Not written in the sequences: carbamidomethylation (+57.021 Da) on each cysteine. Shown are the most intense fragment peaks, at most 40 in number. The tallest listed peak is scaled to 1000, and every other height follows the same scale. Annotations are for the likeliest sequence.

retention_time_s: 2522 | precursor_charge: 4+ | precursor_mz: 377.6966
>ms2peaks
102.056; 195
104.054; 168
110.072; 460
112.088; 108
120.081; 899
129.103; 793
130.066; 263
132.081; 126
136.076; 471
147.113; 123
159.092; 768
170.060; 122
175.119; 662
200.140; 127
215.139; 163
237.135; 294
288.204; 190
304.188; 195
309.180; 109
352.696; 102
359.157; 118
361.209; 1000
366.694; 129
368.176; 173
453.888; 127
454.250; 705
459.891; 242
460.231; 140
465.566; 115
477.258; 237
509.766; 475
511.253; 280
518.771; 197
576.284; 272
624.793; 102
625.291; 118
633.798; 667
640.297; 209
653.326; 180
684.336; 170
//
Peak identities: 175.12 is y1 +R; 304.19 is y4 2+ +IYR; 361.21 is y5 2+ +N; 454.25 is y6 2+ +W; 518.77 is y7 2+ +E; 576.28 is y8 2+ +D; 633.80 is y9 2+ +D; 465.57 is y10 3+ +K; 477.26 is y3-NH3; 352.70 is y5-NH3 2+; 509.77 is y7-H2O 2+; 624.79 is y9-H2O 2+; 359.16 is internal KDD; 102.06 is immonium E; 112.09 is immonium R-NH3; 136.08 is immonium Y; 159.09 is immonium W; 625.29 is y9-H2O 2+ iso1
Possible sequences:
  IKDDEWNIYRR | 99%
Modifications: none
Explained intensity: 54%
Bonds covered: 8 of 10
Precursor neutral mass: 1506.757 Da

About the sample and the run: Organism of origin: Homo sapiens. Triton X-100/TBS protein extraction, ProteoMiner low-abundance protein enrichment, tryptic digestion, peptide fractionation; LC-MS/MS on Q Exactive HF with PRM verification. Digestion enzyme: trypsin. Precursors were fragmented using HCD.